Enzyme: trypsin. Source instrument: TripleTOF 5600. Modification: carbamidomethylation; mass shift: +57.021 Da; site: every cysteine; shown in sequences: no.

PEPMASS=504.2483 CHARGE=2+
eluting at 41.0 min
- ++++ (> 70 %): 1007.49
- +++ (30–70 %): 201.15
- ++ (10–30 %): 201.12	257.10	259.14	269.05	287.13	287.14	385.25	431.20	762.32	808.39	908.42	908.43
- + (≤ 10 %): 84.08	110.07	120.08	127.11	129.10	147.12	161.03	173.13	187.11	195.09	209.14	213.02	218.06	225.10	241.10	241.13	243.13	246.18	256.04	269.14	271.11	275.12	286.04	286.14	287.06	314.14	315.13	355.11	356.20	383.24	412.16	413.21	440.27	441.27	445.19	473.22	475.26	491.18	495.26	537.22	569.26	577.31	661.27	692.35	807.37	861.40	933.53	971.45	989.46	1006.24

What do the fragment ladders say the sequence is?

Neutral mass 1006.482 Da (precursor m/z 504.2483, 2+).

Stepping through the y ions from the C-terminus, beginning from water plus a proton (19.018):
y1 147.12: +128.10 = K
y2 246.18: +99.06 = V
y3 383.24: +137.06 = H
y4 440.27: +57.03 = G
y5 577.31: +137.04 = H
y6 692.35: +115.04 = D
y7 807.37: +115.02 = D
y8 908.42: +101.05 = T
Step from the last y ion to MH+: 99.07 = V

b series, read from the N-terminus, starting from a proton (1.007):
b2 201.12: +200.11 = perhaps L/I + S, or T + V (order unknown)
b 762.32: +561.20 = unidentified residues
b 861.40: +99.08 = V
What is left from the last b ion to MH+ less water: 128.08 = K

We match the spectrum to VTDDHGHVK, calculated mass 1006.483 Da.

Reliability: high, 99%
Matched peaks: precursor (1007.49); b8++ (431.20); y8 (908.42); b7 (762.32); b2 (201.12); y1-H2O (129.10); precursor-H2O++ (495.26); y1 (147.12); y2 (246.18); imm. H (110.07); y6 (692.35); a2 (173.13); y4 (440.27); y7 (807.37); y3 (383.24); y5 (577.31); imm. K-NH3 (84.08); b8 (861.40)